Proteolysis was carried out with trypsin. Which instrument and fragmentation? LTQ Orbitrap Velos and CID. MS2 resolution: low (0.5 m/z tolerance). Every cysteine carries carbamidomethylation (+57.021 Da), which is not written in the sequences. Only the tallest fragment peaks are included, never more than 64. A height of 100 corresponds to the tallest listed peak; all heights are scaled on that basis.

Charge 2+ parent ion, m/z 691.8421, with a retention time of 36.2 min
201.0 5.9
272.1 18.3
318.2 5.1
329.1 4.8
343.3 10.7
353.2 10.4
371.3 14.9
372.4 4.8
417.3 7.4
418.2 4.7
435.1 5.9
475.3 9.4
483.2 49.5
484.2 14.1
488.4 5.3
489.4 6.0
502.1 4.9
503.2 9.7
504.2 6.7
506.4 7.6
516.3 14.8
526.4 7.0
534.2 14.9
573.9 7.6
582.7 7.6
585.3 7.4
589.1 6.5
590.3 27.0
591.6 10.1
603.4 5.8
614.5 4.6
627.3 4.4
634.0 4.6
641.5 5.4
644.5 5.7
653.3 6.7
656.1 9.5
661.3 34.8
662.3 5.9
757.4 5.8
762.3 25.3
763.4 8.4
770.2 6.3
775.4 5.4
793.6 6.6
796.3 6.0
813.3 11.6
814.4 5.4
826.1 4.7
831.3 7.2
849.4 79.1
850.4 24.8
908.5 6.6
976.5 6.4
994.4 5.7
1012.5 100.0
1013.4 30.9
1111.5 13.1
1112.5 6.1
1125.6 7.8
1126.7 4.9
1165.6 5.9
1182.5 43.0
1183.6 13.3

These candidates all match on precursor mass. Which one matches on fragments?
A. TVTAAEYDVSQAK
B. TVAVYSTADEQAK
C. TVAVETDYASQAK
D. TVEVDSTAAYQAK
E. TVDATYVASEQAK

It is B, TVAVYSTADEQAK.

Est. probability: 99%
Fragment ions: 272.1 [b3+], 329.1 [y3-NH3+], 343.3 [a4+], 353.2 [b4-H2O+], 371.3 [b4+], 372.4 [b4+ isotope], 475.3 [y4+], 516.3 [b5-H2O+], 534.2 [b5+], 590.3 [y5+], 603.4 [b6-H2O+], 661.3 [y6+], 662.3 [y6+ isotope], 762.3 [y7+], 763.4 [y7+ isotope], 775.4 [b8-H2O+], 849.4 [y8+], 850.4 [y8+ isotope], 908.5 [b9+], 994.4 [y9-H2O+], 1012.5 [y9+], 1013.4 [y9+ isotope], 1111.5 [y10+], 1112.5 [y10+ isotope], 1182.5 [y11+], 1183.6 [y11+ isotope]